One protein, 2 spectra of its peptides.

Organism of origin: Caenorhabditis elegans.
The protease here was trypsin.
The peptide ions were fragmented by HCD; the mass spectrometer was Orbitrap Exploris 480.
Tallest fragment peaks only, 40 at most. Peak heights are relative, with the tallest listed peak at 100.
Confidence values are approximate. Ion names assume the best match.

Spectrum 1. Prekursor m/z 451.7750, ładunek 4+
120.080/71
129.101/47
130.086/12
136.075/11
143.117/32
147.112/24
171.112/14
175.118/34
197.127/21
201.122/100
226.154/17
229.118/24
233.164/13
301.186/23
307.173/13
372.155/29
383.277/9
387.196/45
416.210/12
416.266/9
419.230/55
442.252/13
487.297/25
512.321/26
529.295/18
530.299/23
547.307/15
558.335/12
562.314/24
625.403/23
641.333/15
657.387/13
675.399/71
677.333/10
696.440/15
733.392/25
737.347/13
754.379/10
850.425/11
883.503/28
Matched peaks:
175.118: y(1) +R
416.266: y(3) +QI
487.297: y(4) +A
558.335: y(5) +A
883.503: y(8) +PEV
442.252: y(8)++
383.277: b(3) +RLL
512.321: b(4) +E
625.403: b(5) +L
696.440: b(6) +A
Peptide: RLLELAPKPEVAAQIR (very high)

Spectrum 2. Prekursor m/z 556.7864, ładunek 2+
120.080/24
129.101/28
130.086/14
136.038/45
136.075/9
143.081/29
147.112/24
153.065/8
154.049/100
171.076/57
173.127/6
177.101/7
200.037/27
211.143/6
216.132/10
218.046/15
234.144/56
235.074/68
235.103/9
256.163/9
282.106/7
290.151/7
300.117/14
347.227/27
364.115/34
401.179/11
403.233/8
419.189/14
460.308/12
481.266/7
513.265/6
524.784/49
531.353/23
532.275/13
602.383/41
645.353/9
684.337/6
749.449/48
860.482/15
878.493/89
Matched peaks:
147.112: y(1) +K
234.144: y(2) +S
347.227: y(3) +L
460.308: y(4) +L
602.383: y(6) +AA
749.449: y(7) +F
878.493: y(8) +E
513.265: y(9)++ +M(+15.99)
235.074: b(2) +SM(+15.99)
364.115: b(3) +E
129.101: y(1)-H2O
130.086: y(1)-NH3
216.132: y(2)-H2O
860.482: y(8)-H2O
481.266: y(9)-CH4SO++
171.076: b(2)-CH4SO
300.117: b(3)-CH4SO
524.784: precursor-CH4SO++
143.081: int. AA
256.163: int. AAL
290.151: int. FAA
403.233: int. FAAL
419.189: int. EFAA
120.080: imm. F
Peptide: SM(+15.99)EFAALLSK (very high)

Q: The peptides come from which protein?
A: Coatomer subunit alpha (copa-1, Q9N4H7).

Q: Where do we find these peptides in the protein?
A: SMEFAALLSK (503-512), RLLELAPKPEVAAQIR (1136-1151).

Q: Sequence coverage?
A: Together they cover 26 out of 1232 residues (2%).